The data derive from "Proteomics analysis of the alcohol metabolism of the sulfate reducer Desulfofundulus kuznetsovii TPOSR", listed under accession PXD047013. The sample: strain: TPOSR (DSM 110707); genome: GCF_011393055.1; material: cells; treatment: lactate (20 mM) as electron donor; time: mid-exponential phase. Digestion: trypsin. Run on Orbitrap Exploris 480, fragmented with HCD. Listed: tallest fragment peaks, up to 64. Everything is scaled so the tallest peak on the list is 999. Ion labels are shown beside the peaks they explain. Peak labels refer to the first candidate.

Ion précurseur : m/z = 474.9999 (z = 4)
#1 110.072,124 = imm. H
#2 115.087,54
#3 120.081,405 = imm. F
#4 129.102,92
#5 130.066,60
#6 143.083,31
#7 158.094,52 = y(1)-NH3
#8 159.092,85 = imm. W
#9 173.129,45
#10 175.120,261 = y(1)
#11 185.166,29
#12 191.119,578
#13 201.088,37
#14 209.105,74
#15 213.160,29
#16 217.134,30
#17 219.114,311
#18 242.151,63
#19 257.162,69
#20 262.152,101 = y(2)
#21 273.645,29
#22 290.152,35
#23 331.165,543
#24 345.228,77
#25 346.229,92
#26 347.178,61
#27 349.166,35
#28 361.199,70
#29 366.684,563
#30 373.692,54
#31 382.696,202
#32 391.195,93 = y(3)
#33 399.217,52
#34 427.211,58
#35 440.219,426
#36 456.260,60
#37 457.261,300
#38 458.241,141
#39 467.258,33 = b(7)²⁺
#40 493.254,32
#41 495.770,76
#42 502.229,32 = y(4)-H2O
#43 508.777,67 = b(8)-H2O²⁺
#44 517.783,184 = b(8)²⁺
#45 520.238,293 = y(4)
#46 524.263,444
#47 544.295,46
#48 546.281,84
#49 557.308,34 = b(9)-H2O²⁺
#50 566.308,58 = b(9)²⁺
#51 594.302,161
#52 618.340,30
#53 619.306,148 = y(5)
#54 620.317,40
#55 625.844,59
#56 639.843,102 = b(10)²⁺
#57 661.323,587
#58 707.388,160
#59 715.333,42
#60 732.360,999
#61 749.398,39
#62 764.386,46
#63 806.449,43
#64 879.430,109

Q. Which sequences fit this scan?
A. KLPRHDWTPFVEESR (0.99)
Apparently also in the isolation window: AFAHYRW/2 at m/z 475.74, with b(2) 219.114, b(3) 290.152, y(2) 361.199, b(4) 427.211, y(3) 524.263, y(4) 661.323, y(5) 732.360, y(6) 879.430